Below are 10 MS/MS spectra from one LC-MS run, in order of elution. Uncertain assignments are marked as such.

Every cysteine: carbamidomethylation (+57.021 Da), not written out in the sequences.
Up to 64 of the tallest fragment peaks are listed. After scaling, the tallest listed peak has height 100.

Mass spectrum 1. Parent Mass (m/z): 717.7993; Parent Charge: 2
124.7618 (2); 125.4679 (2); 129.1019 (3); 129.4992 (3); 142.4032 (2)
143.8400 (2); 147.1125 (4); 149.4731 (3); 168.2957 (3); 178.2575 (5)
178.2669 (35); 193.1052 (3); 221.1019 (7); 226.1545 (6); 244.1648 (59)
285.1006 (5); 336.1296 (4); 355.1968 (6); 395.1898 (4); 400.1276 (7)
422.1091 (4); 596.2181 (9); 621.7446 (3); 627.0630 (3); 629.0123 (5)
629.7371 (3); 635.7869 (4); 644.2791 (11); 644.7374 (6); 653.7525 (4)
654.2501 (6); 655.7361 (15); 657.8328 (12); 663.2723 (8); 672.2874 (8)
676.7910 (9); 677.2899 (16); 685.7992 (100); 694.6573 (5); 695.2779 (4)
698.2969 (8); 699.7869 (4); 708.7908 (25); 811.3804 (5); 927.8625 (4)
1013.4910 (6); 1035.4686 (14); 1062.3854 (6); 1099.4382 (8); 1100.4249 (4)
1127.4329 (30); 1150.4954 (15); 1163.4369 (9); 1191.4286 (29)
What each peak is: 147.1125 y1 +K; 244.1648 y2 +P; 395.1898 y3 +E(+21.98); 698.2969 y6 +SSE; 811.3804 y7 +L; 1035.4686 y9 +SH; 1150.4954 y10 +D; 644.2791 y11^2 +H; 285.1006 b2 +M(+15.99)H; 400.1276 b3 +D; 1191.4286 b10; 596.2181 b10^2; 644.7374 b11^2 +P; 129.1019 y1-H2O; 226.1545 y2-H2O; 221.1019 b2-CH4SO; 336.1296 b3-CH4SO; 1127.4329 b10-CH4SO; 1163.4369 a10; 685.7992 prec-CH4SO^2; 708.7908 prec-H2O^2
Sequence: M(+15.99)HDSHLSSEEPK plus a sodium ion in place of a proton (+21.982 Da), site not determined
Assignment confidence: 90%

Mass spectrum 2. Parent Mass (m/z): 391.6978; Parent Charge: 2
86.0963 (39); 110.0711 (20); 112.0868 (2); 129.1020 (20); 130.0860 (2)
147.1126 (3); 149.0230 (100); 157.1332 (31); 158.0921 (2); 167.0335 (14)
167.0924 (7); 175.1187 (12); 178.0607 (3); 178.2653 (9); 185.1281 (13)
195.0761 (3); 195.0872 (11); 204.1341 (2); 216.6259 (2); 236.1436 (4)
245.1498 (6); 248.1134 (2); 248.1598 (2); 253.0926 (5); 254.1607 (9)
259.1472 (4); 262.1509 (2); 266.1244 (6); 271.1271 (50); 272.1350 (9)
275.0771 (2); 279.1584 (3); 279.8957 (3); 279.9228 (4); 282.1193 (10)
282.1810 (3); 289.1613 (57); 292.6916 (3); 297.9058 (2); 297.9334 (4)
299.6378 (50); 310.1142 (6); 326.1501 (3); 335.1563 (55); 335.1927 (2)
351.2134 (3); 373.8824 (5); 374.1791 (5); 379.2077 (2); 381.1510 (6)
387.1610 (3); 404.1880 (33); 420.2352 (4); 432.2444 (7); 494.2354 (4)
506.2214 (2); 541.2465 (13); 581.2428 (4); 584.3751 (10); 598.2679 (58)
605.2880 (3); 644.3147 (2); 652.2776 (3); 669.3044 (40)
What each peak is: 175.1187 y1 +R; 289.1613 y2 +N; 404.1880 y3 +D; 541.2465 y4 +H; 271.1271 y4^2; 598.2679 y5 +G; 299.6378 y5^2; 669.3044 y6 +A; 335.1563 y6^2; 185.1281 b2 +LA; 379.2077 b4 +GH; 494.2354 b5 +D; 158.0921 y1-NH3; 272.1350 y2-NH3; 387.1610 y3-NH3; 581.2428 y5-NH3; 652.2776 y6-NH3; 326.1501 y6-H2O^2; 157.1332 a2; 351.2134 a4; 167.0924 GH-CO internal; 195.0872 GH internal; 253.0926 HD internal; 266.1244 AGH internal; 310.1142 GHD internal; 381.1510 AGHD internal; 86.0963 L/I immonium; 110.0711 H immonium; 112.0868 R-NH3 immonium
Sequence: LAGHDNR
Assignment confidence: 99%

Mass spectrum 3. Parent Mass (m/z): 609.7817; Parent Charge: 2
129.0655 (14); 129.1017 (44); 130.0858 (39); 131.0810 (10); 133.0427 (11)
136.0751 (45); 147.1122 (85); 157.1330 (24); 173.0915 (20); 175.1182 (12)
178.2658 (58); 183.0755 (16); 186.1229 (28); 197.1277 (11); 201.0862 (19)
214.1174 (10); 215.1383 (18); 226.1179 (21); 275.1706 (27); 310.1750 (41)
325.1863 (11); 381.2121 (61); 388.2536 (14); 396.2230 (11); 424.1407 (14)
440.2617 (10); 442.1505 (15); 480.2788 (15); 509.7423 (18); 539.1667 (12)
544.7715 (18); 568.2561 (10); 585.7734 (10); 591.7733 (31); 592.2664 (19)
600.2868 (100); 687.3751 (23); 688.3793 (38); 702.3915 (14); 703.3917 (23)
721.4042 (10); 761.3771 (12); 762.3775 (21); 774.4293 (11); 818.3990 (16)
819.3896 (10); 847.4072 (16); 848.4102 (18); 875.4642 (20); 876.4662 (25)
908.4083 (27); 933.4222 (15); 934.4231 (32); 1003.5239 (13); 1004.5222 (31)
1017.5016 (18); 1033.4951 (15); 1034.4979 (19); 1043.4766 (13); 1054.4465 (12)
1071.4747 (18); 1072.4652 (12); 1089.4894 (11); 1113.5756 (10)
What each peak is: 147.1122 y1 +K; 310.1750 y2 +Y; 381.2121 y3 +A; 480.2788 y4 +V; 509.7423 y9^2; 201.0862 b2 +EA; 539.1667 b5 +AE(+23.96)N; 129.1017 y1-H2O; 130.0858 y1-NH3; 183.0755 b2-H2O; 1054.4465 b10-H2O; 173.0915 a2; 136.0751 Y immonium
Sequence: EAAENSLVAYK plus an aluminium ion in place of three protons (+23.958 Da), site not determined
Assignment confidence: 90%

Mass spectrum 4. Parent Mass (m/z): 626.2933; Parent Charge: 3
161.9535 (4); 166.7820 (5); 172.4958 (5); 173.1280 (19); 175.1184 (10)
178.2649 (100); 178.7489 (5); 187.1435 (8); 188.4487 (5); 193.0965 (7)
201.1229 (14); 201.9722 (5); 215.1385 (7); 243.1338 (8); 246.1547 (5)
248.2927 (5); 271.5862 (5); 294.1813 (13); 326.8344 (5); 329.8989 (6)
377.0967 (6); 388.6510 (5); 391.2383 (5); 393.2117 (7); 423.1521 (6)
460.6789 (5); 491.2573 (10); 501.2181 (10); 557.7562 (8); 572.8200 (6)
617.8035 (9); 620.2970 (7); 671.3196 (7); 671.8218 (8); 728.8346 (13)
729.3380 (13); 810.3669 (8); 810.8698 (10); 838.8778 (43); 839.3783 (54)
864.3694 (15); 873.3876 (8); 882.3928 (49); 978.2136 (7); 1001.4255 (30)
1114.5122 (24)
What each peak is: 175.1184 y1 +R; 491.2573 y4 +TTN; 620.2970 y5 +E; 864.3694 y7 +ED; 1001.4255 y8 +H; 501.2181 y8^2; 1114.5122 y9 +L; 557.7562 y9^2; 671.3196 y11^2 +QV; 728.8346 y12^2 +D; 810.3669 y13^2 +Y; 838.8778 y14^2 +G; 882.3928 y15^2 +S; 201.1229 b2 +LS; 873.3876 y15-H2O^2; 173.1280 a2; 423.1521 SGYD internal; 671.8218 y11^2 M+1; 729.3380 y12^2 M+1; 810.8698 y13^2 M+1; 839.3783 y14^2 M+1
Sequence: LSGYDQVLHEDETTNR
Assignment confidence: 99%

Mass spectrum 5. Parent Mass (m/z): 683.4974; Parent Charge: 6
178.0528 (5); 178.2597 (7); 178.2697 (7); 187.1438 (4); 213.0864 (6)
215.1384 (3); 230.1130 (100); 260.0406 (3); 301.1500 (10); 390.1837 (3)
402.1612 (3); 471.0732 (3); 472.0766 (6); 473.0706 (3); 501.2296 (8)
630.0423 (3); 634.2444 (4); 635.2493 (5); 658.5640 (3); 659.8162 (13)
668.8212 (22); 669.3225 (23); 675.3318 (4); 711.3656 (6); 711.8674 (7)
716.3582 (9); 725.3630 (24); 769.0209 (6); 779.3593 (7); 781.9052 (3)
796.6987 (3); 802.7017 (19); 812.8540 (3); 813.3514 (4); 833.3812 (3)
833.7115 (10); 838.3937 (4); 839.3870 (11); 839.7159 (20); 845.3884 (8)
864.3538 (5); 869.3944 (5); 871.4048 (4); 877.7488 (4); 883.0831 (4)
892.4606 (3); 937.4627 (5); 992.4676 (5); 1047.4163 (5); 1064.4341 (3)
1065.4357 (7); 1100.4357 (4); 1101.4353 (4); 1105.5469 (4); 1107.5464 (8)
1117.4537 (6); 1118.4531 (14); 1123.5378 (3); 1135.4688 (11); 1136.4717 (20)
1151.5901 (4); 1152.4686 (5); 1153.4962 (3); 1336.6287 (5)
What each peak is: 779.3593 y7; 390.1837 y7^2; 1152.4686 y10 +DEE; 812.8540 y14^2; 869.3944 y15^2 +L; 769.0209 y20^3; 802.7017 y21^3 +T; 845.3884 y22^3 +Q; 883.0831 y23^3 +I; 1336.6287 b13; 668.8212 b13^2; 725.3630 b14^2 +I; 781.9052 b15^2 +I; 1123.5378 b21^2; 659.8162 b13-H2O^2; 716.3582 b14-H2O^2; 501.2296 EQKD internal; 669.3225 b13^2 M+1; 813.3514 y14^2 M+1
Sequence: ESKPPKPADEEAGIIQTSTEHILSEQKDEEPTTDMSK
Assignment confidence: 40%
Other possibilities: another sequence or form, 60%

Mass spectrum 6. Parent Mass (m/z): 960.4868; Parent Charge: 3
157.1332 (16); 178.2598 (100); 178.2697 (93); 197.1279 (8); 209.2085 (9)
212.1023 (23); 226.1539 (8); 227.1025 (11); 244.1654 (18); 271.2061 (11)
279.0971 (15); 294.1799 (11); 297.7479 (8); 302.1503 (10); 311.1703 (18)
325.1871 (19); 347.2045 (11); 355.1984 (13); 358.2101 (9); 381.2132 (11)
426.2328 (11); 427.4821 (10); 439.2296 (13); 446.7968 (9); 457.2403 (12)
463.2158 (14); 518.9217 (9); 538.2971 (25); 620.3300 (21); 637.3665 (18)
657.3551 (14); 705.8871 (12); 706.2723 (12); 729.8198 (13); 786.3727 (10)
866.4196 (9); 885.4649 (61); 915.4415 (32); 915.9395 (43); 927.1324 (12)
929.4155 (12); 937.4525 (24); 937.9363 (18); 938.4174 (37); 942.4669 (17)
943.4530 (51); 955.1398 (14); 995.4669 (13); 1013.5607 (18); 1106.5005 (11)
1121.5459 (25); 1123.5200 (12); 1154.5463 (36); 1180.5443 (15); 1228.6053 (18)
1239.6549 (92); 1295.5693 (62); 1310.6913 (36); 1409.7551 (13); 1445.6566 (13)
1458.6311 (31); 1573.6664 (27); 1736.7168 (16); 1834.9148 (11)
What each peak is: 244.1654 y2 +PK; 358.2101 y3 +N; 885.4649 y8; 1013.5607 y9 +K; 1239.6549 y11 +PE; 620.3300 y11^2; 1310.6913 y12 +A; 1409.7551 y13 +V; 1121.5459 y20^2; 927.1324 y25^3; 197.1279 b2 +VP; 311.1703 b3 +N; 538.2971 b5 +IN; 637.3665 b6 +V; 1154.5463 b10; 226.1539 y2-H2O; 325.1871 PNI internal; 355.1984 PEK internal; 426.2328 APEK internal; 439.2296 PNIN internal
Sequence: VPNINVCLEDVSEVAPEKPVTTENPK as its M+1 isotope
Assignment confidence: 90%

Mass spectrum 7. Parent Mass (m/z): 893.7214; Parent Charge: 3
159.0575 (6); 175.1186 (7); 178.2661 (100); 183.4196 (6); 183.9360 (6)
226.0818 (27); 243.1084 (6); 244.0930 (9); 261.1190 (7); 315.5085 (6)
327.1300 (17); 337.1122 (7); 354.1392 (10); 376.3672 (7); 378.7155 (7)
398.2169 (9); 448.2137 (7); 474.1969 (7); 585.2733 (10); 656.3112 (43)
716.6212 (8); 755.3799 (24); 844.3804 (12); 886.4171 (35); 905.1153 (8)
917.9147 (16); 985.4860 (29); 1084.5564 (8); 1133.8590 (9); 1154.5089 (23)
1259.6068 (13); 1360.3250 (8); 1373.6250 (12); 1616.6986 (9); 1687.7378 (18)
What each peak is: no ion series assigned
Sequence: unidentified

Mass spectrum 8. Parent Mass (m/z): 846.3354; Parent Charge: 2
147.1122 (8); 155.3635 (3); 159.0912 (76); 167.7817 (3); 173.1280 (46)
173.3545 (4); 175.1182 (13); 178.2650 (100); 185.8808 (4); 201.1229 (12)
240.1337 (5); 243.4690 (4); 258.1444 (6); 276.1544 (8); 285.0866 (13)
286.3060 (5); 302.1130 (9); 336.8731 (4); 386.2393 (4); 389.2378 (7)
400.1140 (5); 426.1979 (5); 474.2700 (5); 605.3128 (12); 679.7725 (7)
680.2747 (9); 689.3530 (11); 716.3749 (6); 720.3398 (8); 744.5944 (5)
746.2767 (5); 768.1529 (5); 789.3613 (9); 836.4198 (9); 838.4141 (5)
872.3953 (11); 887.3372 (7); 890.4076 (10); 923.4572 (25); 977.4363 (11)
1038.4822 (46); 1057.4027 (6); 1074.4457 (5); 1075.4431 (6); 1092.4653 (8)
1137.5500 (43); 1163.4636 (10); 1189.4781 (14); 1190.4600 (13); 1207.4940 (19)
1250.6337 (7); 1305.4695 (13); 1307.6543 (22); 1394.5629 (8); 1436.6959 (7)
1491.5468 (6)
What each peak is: 147.1122 y1 +K; 276.1544 y2 +E; 389.2378 y3 +L; 605.3128 y5 +SE; 720.3398 y6 +D; 887.3372 y7 +S(+79.97); 1305.4695 y11; 1491.5468 y12 +W; 746.2767 y12^2; 201.1229 b2 +SL; 258.1444 y2-H2O; 789.3613 y7-H3PO4; 890.4076 y8-H3PO4; 977.4363 y9-H3PO4; 1057.4027 y9-H2O; 1092.4653 y10-H3PO4; 1207.4940 y11-H3PO4; 173.1280 a2; 159.0912 W immonium
Sequence: SLWDDSTS(+79.97)DSELEK
Assignment confidence: 98%

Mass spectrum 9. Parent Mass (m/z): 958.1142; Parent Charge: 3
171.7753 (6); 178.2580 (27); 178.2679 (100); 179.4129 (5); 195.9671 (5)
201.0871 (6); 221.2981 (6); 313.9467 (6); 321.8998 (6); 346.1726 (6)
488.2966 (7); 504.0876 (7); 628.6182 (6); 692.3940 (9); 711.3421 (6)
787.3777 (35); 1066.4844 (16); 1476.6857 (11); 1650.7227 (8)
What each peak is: 1066.4844 y10; 1476.6857 y14; 787.3777 y15^2 +P; 201.0871 b2 +AE
Sequence: AEAEAGAGSPTSTPAPPEALSSEMSELGAR as its M+1 isotope
Assignment confidence: 60%
Other possibilities: another sequence or form, 40%

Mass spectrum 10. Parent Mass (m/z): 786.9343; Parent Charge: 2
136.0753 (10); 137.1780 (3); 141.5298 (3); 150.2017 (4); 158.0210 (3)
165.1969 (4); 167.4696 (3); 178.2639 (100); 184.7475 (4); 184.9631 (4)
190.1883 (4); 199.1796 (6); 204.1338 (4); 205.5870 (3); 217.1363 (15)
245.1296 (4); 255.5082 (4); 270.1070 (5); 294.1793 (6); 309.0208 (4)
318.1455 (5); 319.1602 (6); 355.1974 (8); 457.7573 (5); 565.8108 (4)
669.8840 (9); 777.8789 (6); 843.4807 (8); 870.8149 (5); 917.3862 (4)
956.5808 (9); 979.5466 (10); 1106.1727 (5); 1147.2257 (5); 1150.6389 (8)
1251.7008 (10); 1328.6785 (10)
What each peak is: 204.1338 y2 +GK; 319.1602 y3 +N(+0.98); 956.5808 y9; 669.8840 y13^2; 136.0753 Y immonium
Sequence: YAPDGILGLQLIN(+0.98)GK
Assignment confidence: 85%
Other possibilities: another sequence or form, 15%

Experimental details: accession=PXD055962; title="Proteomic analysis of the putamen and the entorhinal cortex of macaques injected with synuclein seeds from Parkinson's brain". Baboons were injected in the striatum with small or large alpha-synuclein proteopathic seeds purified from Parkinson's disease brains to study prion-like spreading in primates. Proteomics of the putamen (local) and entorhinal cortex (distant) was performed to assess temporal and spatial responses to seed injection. Recorded for this sample: organism: Papio (baboon). The enzyme used for digestion was trypsin. Peptides were fragmented with HCD and the spectra were recorded on Orbitrap Fusion Lumos.